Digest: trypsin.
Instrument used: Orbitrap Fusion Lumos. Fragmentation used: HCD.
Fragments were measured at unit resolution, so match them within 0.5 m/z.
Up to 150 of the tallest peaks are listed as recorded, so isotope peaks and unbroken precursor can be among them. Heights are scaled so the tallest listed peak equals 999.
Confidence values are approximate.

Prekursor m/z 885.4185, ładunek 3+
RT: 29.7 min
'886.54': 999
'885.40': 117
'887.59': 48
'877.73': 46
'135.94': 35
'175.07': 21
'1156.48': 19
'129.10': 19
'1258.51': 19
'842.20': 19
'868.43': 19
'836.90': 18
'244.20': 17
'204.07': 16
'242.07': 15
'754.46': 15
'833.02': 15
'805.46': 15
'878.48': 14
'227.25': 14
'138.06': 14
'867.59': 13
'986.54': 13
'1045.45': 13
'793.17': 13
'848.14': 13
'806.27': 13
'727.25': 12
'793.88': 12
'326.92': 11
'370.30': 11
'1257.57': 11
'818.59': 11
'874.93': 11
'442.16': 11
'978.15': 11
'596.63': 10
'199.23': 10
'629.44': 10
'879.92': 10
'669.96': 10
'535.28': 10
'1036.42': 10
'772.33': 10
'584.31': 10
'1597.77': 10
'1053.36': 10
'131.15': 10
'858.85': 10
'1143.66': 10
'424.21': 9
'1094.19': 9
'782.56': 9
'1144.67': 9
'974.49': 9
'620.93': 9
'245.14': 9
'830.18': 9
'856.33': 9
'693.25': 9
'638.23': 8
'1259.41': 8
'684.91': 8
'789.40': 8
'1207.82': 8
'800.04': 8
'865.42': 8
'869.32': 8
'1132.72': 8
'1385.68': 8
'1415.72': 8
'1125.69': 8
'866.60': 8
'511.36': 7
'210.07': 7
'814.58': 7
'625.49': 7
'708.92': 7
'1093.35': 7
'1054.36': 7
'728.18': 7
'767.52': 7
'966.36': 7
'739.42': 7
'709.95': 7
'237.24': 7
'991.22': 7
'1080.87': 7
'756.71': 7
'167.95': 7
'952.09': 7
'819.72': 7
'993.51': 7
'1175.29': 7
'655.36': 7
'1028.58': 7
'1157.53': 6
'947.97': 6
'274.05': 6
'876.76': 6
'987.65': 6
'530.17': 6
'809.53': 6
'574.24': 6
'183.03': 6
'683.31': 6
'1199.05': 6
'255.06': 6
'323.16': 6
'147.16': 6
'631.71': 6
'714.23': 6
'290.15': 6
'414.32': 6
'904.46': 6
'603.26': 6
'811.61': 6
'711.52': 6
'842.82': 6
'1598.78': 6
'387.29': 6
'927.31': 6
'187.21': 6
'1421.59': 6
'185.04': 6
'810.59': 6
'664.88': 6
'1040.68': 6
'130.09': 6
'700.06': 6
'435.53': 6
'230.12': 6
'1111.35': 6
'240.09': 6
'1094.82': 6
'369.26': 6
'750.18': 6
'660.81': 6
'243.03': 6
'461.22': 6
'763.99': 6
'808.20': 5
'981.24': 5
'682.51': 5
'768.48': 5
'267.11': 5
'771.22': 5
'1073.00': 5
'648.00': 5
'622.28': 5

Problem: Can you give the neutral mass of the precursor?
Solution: That works out to 2653.234 Da: (m/z − 1.00728) × 3.

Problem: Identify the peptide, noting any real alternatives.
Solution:
1. IQKVDVYDEGSYTCSVQTQHEPK: firm

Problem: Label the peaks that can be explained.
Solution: 129.10 = y1-H2O+ | 135.94 = imm Y | 147.16 = y1+ | 242.07 = b2+ | 244.20 = y2+ | 584.31 = b5+ | 629.44 = y11++ | 638.23 = y5+ | 683.31 = b6+ | 739.42 = y6+ | 750.18 = b13++ | 754.46 = y13++ | 805.46 = y21+++ | 836.90 = b22+++ | 867.59 = y7+ | 966.36 = y8+ | 986.54 = y17++ | 1053.36 = y9+ | 1054.36 = y9+ iso1 | 1073.00 = b19++ | 1156.48 = y10+ | 1157.53 = y10+ iso1 | 1257.57 = y11+